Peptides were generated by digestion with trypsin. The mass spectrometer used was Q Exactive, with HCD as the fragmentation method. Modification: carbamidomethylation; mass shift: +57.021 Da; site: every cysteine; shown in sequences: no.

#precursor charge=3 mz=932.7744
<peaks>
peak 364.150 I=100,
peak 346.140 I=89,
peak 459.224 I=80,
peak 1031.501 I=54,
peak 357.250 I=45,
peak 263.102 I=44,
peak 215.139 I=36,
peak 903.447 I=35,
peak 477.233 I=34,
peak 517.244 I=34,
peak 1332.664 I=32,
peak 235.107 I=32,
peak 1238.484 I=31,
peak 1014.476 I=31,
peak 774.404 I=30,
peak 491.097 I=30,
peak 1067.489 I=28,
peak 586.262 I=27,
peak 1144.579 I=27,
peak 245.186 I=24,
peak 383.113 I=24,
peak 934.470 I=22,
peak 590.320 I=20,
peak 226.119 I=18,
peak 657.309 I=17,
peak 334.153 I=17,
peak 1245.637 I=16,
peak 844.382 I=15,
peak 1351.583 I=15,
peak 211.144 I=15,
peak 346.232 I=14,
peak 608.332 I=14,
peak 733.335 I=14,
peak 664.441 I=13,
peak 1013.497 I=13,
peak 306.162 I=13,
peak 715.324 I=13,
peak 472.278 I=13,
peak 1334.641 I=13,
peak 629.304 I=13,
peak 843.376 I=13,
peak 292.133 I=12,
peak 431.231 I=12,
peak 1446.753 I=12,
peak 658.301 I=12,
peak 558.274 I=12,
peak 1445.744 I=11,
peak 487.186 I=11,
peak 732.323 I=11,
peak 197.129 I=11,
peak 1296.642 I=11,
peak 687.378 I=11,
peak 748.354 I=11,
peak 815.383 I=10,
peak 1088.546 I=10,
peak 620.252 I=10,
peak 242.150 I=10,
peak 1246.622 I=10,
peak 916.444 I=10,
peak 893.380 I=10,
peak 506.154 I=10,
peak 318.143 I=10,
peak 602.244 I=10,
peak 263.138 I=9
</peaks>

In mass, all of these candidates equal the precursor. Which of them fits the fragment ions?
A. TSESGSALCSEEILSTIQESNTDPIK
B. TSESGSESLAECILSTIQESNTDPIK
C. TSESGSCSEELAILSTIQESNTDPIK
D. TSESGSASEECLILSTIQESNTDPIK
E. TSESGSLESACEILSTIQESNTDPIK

Answer: A
Count of matched b and y ions: 15 for A, 12 for B, 12 for C, 13 for D and 12 for E.

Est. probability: 99%
Fragment annotation:
  357.25 y3
  472.28 y4
  506.15 internal CSEE
  602.24 b7-H2O
  620.25 b7
  687.38 y6
  715.32 b8-H2O
  733.34 b8
  774.40 y7
  893.38 b9
  903.45 y8
  1013.50 y9-H2O
  1014.48 y9-NH3
  1031.50 y9
  1144.58 y10
  1238.48 b12
  1245.64 y11
  1332.66 y12
  1351.58 b13
  1445.74 y13
  1446.75 y13 M+1